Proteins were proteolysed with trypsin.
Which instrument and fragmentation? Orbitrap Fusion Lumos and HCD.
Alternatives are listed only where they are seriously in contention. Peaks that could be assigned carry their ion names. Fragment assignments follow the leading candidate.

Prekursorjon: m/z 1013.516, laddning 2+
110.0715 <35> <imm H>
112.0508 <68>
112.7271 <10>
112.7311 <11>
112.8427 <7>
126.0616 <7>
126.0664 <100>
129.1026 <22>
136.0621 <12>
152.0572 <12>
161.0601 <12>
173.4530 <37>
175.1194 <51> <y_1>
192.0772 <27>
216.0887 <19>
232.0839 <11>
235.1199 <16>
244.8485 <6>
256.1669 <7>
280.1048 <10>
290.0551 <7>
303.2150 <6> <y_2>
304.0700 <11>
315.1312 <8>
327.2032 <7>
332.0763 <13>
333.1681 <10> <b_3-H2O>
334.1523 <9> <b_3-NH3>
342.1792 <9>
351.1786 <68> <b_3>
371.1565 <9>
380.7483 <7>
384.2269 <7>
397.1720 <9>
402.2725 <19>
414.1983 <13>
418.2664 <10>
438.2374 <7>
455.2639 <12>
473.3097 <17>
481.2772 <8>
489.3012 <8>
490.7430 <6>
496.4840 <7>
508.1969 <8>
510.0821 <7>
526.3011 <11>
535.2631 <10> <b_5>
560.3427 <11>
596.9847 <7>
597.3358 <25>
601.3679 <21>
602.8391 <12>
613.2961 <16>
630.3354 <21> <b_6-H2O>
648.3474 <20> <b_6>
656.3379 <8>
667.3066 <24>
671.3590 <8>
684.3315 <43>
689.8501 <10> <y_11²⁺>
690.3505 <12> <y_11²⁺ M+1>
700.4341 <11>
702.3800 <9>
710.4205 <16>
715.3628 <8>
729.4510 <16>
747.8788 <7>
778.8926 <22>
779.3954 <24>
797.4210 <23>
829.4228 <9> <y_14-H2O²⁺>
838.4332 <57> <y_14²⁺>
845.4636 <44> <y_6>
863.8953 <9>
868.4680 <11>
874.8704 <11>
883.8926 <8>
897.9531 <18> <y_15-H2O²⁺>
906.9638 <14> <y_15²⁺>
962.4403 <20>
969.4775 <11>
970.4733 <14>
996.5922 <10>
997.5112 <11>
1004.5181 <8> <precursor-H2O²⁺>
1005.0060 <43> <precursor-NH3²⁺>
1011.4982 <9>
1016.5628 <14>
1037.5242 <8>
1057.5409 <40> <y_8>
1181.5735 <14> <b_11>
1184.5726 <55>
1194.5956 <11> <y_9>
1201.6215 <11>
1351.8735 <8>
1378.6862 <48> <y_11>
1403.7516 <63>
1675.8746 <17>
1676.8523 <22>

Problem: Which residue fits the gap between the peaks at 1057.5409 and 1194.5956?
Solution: The distance between the peaks is 137.0547, which fits the residue mass of histidine (H), 137.0589.

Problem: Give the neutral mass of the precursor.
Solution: Take the m/z, subtract 1.00728, multiply what remains by 2, and you get 2025.017 Da.

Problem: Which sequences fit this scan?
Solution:
* VNHPSLPSHPDHELYKR (almost certain, 99%)

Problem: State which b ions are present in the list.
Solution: b3, b5, b6 and b11.

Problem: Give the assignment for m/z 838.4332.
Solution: Peak m/z 838.4332 -> y_14²⁺: the last 14 residues (PSLPSHPDHELYKR), charge 2+.

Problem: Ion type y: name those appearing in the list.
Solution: y1, y2, y6, y8, y9, y11, y14 and y15.